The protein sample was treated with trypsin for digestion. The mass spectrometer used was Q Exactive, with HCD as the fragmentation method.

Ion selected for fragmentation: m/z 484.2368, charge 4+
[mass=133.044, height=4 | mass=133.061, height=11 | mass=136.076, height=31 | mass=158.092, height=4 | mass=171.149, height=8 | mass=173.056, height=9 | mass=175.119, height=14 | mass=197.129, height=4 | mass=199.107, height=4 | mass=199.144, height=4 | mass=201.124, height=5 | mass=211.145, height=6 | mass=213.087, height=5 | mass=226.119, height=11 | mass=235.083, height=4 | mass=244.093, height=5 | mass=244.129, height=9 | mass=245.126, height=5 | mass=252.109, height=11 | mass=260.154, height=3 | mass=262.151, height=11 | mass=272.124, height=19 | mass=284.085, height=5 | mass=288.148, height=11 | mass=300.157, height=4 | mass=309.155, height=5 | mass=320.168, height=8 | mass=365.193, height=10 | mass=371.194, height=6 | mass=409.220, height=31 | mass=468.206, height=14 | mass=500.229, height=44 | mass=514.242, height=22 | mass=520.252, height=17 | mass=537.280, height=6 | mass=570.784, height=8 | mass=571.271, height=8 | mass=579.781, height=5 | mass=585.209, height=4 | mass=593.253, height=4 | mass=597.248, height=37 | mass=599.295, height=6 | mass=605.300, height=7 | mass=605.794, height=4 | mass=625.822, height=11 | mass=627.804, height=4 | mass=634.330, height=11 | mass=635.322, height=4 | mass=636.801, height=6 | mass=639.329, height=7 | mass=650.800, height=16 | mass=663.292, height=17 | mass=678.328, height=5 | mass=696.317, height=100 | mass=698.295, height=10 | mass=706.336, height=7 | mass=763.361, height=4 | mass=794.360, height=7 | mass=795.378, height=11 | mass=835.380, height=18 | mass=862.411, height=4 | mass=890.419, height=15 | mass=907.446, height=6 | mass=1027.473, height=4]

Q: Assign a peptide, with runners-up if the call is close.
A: RMPDYINHIC[+57.0215]PQFSR
Confidence: high, 99%

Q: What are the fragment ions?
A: 133.044 imm(C(cam)), 136.076 imm(Y), 158.092 y1-NH3+, 175.119 y1+, 213.087 internal PD, 226.119 internal PQ, 245.126 y2-NH3+, 252.109 internal NH, 260.154 a2+, 262.151 y2+, 288.148 b2+, 309.155 y5-NH3++, 365.193 internal INH, 409.220 y3+, 500.229 b4+, 514.242 b8++, 520.252 y4-NH3+, 537.280 y4+, 570.784 b9++, 579.781 y9++, 627.804 y10-NH3++, 634.330 y5+, 650.800 b10++, 663.292 b5+, 763.361 b12++, 794.360 y6+, 890.419 b7+, 907.446 y7+, 1027.473 b8+

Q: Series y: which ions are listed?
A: y1, y2, y3, y4, y5, y6, y7 and y9.

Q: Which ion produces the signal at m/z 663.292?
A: m/z 663.292 is due to b5+, that is, the first 5 residues (RMPDY), charge 1+.